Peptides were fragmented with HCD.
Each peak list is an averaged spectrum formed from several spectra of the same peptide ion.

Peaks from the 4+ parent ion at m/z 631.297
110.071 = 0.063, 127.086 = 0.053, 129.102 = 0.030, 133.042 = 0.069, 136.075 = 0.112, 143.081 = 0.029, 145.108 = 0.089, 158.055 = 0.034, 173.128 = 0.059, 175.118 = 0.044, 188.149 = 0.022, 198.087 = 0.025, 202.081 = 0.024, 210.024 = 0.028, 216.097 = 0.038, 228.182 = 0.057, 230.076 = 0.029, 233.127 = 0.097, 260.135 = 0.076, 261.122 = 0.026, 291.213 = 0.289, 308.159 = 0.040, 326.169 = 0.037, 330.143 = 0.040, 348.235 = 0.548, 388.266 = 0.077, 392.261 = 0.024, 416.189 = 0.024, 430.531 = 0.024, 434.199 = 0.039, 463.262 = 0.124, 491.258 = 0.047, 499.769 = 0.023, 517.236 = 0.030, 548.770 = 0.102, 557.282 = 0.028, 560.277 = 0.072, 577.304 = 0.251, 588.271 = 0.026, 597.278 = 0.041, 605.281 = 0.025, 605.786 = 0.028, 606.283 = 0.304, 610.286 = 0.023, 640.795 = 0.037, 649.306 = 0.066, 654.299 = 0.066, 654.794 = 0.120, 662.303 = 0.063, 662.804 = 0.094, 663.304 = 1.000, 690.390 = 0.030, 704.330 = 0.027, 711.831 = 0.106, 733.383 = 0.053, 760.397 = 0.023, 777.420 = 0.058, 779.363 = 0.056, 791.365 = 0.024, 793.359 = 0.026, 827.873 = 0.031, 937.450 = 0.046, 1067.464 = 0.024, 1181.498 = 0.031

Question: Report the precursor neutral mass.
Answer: Neutral mass: 2521.159 Da; formula: (m/z − 1.00728) × 4.

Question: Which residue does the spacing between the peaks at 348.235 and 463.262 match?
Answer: Difference 115.027, in line with aspartate (D) (residue mass 115.027).

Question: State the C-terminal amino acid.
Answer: Lysine, symbol K.

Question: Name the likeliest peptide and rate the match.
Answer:
1) (itraq4)-DSSTSSK(itraq4)DDNPYC(cam)SINDGK(itraq4)	0.99

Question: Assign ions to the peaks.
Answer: 133.042: imm. C(cam) | 136.075: imm. Y | 145.108: cleaved tag | 202.081: int(DN-CO) | 230.076: int(DN) | 233.127: int(PY-CO) | 260.135: b1 | 261.122: int(PY) | 291.213: y1 | 348.235: y2 | 416.189: b3-H2O | 434.199: b3 | 463.262: y3 | 491.258: b7++ | 517.236: b4-H2O | 548.770: b8++ | 560.277: y4-NH3 | 577.304: y4 | 597.278: b9-H2O++ | 606.283: b9++ | 654.299: b10-H2O++ | 654.794: b10-NH3++ | 663.304: b10++ | 690.390: y5 | 711.831: b11++ | 760.397: y6-NH3 | 777.420: y6 | 793.359: b12++ | 937.450: y7

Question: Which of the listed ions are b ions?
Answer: b1, b3, b7, b8, b9, b10, b11 and b12.